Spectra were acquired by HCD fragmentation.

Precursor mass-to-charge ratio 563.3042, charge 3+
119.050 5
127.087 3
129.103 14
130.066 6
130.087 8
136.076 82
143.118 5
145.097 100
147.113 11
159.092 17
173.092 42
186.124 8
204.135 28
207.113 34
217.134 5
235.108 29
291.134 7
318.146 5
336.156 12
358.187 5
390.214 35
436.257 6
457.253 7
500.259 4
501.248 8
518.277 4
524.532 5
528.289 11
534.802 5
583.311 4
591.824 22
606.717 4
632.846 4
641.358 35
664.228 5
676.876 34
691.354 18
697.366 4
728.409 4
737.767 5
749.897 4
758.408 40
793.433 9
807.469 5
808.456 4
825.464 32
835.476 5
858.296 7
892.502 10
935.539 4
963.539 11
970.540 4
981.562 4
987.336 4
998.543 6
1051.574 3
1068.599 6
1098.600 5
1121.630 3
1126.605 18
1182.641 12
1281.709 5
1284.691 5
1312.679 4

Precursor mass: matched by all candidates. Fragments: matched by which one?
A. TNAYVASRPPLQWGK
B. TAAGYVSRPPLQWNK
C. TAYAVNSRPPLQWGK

Answer: C

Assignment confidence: 99%
Annotated peaks:
| m/z | ion |
|---|---|
| 129.103 | y(1)-H2O |
| 130.087 | y(1)-NH3 |
| 136.076 | Y immonium |
| 145.097 | a(2) |
| 147.113 | y(1) |
| 159.092 | W immonium |
| 173.092 | b(2) |
| 186.124 | y(2)-H2O |
| 204.135 | y(2) |
| 207.113 | internal AY-CO |
| 235.108 | internal AY |
| 318.146 | b(3)-H2O |
| 336.156 | b(3) |
| 358.187 | internal NSR |
| 390.214 | y(3) |
| 436.257 | internal PPLQ |
| 457.253 | internal VNSR |
| 500.259 | y(4)-H2O |
| 501.248 | y(4)-NH3 |
| 518.277 | y(4) |
| 534.802 | y(9)++ |
| 583.311 | y(10)-NH3++ |
| 591.824 | y(10)++ |
| 632.846 | y(11)-NH3++ |
| 641.358 | y(11)++ |
| 676.876 | y(12)++ |
| 728.409 | y(6) |
| 749.897 | y(13)-NH3++ |
| 758.408 | y(13)++ |
| 825.464 | y(7) |
| 981.562 | y(8) |
| 1051.574 | y(9)-NH3 |
| 1068.599 | y(9) |
| 1182.641 | y(10) |
| 1281.709 | y(11) |